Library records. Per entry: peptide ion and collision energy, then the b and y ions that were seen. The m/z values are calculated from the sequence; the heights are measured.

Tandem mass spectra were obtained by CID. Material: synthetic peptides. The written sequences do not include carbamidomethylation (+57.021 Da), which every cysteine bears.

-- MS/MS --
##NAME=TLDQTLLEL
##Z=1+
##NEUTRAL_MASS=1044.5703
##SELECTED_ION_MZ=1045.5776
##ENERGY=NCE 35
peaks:
330.17,2 [b3]
458.22,4 [b4]
559.27,3 [b5]
588.36,3 [y5]
672.36,25 [b6]
785.44,43 [b7]
914.48,100 [b8]

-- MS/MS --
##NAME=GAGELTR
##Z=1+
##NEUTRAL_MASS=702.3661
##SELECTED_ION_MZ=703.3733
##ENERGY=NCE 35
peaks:
276.17,10 [y2]
315.13,11 [b4]
389.25,100 [y3]
428.21,16 [b5]
518.29,5 [y4]
529.26,10 [b6]
575.31,14 [y5]
646.35,2 [y6]

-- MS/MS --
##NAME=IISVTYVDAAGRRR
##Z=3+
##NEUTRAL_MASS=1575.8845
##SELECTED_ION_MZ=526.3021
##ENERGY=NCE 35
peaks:
175.12,1 [y1]
227.18,9 [b2]
314.21,2 [b3]
343.71,6 [y6++]
401.23,2 [y7++]
413.28,2 [b4]
450.76,5 [y8++]
514.32,4 [b5]
532.29,4 [y9++]
582.82,13 [y10++]
632.35,10 [y11++]
675.87,100 [y12++]
701.89,2 [b13++]
732.41,9 [y13++]

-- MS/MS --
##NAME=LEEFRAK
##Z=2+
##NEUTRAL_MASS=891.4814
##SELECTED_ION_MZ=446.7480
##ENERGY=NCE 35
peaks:
147.11,3 [y1]
218.15,2 [y2]
243.13,36 [b2]
261.16,4 [y4++]
325.68,19 [y5++]
338.18,3 [b5++]
372.18,9 [b3]
373.70,10 [b6++]
374.25,5 [y3]
390.21,26 [y6++]
519.24,2 [b4]
521.32,25 [y4]
650.36,100 [y5]
675.35,5 [b5]
746.38,13 [b6]
779.40,13 [y6]

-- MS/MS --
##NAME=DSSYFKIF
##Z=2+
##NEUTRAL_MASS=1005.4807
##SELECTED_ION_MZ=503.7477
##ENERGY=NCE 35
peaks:
166.09,38 [y1]
203.07,18 [b2]
279.17,16 [y2]
290.10,7 [b3]
359.20,3 [y5++]
402.72,20 [y6++]
407.27,29 [y3]
421.21,9 [b7++]
446.23,4 [y7++]
453.16,13 [b4]
554.33,73 [y4]
600.23,17 [b5]
717.40,43 [y5]
728.33,16 [b6]
804.43,60 [y6]
841.41,100 [b7]

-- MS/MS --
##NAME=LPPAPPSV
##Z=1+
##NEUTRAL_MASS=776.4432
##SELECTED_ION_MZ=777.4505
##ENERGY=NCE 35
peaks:
302.17,5 [y3]
379.23,3 [b4]
399.22,100 [y4]
476.29,5 [b5]
567.31,15 [y6]
660.37,7 [b7]
664.37,26 [y7]

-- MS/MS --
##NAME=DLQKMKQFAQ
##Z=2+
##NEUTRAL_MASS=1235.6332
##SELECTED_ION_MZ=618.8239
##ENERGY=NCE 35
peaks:
218.11,16 [y2]
229.12,18 [b2]
357.18,22 [b3]
365.18,13 [y3]
372.71,2 [b6++]
436.74,3 [b7++]
440.74,7 [y7++]
485.27,13 [b4]
493.24,22 [y4]
504.77,21 [y8++]
510.27,6 [b8++]
545.79,29 [b9++]
561.31,100 [y9++]
621.34,7 [y5]
744.41,26 [b6]
752.38,93 [y6]
872.47,24 [b7]
880.47,74 [y7]
1008.53,9 [y8]
1019.53,38 [b8]
1090.57,89 [b9]

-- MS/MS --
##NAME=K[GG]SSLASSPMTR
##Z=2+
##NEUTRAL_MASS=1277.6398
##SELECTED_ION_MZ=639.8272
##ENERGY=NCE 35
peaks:
276.17,4 [y2]
330.18,24 [b2]
407.21,3 [y3]
417.21,13 [b3]
436.73,1 [b8++]
475.24,1 [y9++]
502.25,4 [b9++]
504.26,72 [y4]
518.76,4 [y10++]
530.29,40 [b4]
552.77,2 [b10++]
591.29,59 [y5]
601.33,51 [b5]
678.32,89 [y6]
688.36,25 [b6]
749.36,100 [y7]
775.39,30 [b7]
862.45,40 [y8]
872.45,2 [b8]
949.48,95 [y9]
1003.49,4 [b9]
1036.51,21 [y10]
1104.54,5 [b10]

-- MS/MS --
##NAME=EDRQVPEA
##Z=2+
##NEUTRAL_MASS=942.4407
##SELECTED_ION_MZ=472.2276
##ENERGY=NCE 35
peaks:
316.15,100 [y3]
363.18,8 [b6++]
415.22,2 [y4]
427.70,45 [b7++]
529.24,1 [b4]
628.30,86 [b5]
725.36,2 [b6]

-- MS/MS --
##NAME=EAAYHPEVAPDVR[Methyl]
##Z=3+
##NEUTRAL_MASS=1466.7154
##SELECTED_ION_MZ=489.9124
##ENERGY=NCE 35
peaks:
250.65,54 [y4++]
286.16,19 [y5++]
288.20,18 [y2]
403.23,6 [y3]
448.75,3 [y8++]
500.28,100 [y4]
517.27,9 [y9++]
571.32,11 [y5]
572.25,3 [b5]
590.77,5 [b11++]
598.81,8 [y10++]
634.33,8 [y11++]
670.39,2 [y6]

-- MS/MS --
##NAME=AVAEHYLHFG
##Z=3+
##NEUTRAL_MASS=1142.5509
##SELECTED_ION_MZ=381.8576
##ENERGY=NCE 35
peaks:
171.11,8 [b2]
387.19,1 [y6++]
451.71,2 [y7++]
487.23,100 [y8++]
536.76,7 [y9++]

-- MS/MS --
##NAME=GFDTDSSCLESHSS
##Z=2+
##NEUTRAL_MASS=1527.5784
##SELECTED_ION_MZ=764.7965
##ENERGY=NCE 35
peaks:
320.12,12 [b3]
330.14,10 [y3]
417.17,33 [y4]
421.17,16 [b4]
453.68,2 [y8++]
536.20,21 [b5]
546.22,52 [y5]
554.71,4 [y10++]
605.24,24 [y11++]
623.23,20 [b6]
659.30,50 [y6]
662.75,19 [y12++]
668.76,24 [b12++]
710.26,19 [b7]
712.28,100 [b13++]
736.29,35 [y13++]
819.33,45 [y7]
870.29,13 [b8]
906.36,59 [y8]
983.38,32 [b9]
993.39,86 [y9]
1108.42,44 [y10]
1112.42,36 [b10]
1199.45,7 [b11]
1209.47,31 [y11]
1324.50,18 [y12]
1336.51,6 [b12]